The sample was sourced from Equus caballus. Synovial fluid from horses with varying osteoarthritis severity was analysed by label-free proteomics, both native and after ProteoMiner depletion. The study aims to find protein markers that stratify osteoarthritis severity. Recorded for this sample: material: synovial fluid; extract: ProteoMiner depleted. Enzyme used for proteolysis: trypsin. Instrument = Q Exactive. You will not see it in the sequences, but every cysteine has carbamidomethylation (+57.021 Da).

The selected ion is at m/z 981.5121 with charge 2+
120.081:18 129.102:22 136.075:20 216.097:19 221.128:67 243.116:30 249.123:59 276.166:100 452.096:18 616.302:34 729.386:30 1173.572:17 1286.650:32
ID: TFVSQIIDTLDIGPADTR
ID confidence: high, 90%
Modifications: none | Molecular formula: C86H140N22O30 | Calculated monoisotopic mass: 1961.0106 Da | Precursor mass error: -0.5 ppm | Cleavages seen: 6 of 17 | Protein's organism: Equus caballus | Observed mass: 1961.010 Da
Fragment ions:
  276.166 y2
  221.128 a2
  249.123 b2
  616.302 y6
  1286.650 y12
  729.386 y7
  216.097 int. SQ
  120.081 immonium F
  1173.572 y11